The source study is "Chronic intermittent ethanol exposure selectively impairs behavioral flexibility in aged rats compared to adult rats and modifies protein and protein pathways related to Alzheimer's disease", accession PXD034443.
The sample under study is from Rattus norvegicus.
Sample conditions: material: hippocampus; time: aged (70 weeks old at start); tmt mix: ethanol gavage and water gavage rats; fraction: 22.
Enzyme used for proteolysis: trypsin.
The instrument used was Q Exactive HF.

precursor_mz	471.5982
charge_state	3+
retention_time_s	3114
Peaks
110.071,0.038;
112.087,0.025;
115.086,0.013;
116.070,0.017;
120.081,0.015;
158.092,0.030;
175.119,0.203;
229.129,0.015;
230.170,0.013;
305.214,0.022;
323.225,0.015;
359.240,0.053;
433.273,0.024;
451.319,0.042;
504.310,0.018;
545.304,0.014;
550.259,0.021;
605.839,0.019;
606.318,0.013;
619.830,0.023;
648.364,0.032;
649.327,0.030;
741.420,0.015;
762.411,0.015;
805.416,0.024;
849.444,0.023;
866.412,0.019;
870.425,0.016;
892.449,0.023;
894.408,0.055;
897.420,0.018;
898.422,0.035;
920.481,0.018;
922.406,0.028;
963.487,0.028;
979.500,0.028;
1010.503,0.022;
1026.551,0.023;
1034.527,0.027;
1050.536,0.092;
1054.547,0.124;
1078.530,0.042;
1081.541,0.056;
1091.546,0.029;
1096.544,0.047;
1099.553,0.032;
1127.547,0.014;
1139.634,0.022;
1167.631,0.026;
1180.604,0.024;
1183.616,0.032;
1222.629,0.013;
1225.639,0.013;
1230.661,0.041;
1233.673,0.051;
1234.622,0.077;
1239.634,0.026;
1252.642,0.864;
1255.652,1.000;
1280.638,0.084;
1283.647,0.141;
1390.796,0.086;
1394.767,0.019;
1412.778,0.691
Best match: (+304.21)-GAASGVVGELAR plus a sodium ion in place of a proton (+21.982 Da), site not determined
Probability correct: 0.40
Close rivals: something unlisted [0.60]
Explained peaks: 112.09: immonium R-17, 158.09: y1-17, 175.12: y1, 229.13: y2-17, 305.21: cleaved tag, 359.24: y3, 433.27: b2, 504.31: b3, 550.26: y5-17, 648.36: b5, 649.33: y6-17, 805.42: y8-17, 892.45: y9-17, 963.49: y10-17, 1026.55: a9, 1034.53: y11-17, 1054.55: b9, 1139.63: a10, 1167.63: b10, 1412.78: precursor